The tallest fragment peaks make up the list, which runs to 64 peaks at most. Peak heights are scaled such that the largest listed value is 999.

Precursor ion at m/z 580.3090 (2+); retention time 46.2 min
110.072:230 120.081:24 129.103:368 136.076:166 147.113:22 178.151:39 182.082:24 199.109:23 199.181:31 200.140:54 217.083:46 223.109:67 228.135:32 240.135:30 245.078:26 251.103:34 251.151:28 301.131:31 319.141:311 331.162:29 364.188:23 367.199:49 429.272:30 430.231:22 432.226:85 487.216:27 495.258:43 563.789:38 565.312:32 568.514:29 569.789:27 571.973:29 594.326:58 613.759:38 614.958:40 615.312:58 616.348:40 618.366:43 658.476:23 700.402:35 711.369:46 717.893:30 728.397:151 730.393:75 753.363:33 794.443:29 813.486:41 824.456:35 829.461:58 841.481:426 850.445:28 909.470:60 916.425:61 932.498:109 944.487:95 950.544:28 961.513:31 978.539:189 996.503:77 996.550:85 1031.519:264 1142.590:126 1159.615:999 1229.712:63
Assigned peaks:
110.072	immonium H
136.076	immonium Y
182.082	y1
199.109	b2-NH3
251.151	IH internal
301.131	y2-H2O
319.141	y2
331.162	b3
430.231	b4
432.226	y3
615.312	b6
616.348	y5
700.402	a7
711.369	b7-NH3
728.397	b7
730.393	y6
813.486	a8
824.456	b8-NH3
829.461	y7
841.481	b8
944.487	y8
950.544	a9
961.513	b9-NH3
978.539	b9
1031.519	y9
1159.615	parent
Putative peptide: KSDVNAIIHY
Estimated probability: 99%
Other contenders: n/a
Modifications: none
Chemical formula: C52H82N14O16
Mass error: +0.1 ppm
Matched intensity: 64%
Cleavages seen: 9 of 9
Further peaks fit a co-eluting peptide: YSDSLVQKGY (2+), giving b2 251.103, y3 367.199, y4 495.258, y5 594.326, y7 794.443, y8 909.470, y9 996.503

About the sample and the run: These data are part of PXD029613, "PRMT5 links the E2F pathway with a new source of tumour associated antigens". Taxon: Homo sapiens. Experimental condition: strain: HCT116; material: colon cancer cells. No digest: the peptides were measured without adding a protease. The data come from Orbitrap Fusion Lumos.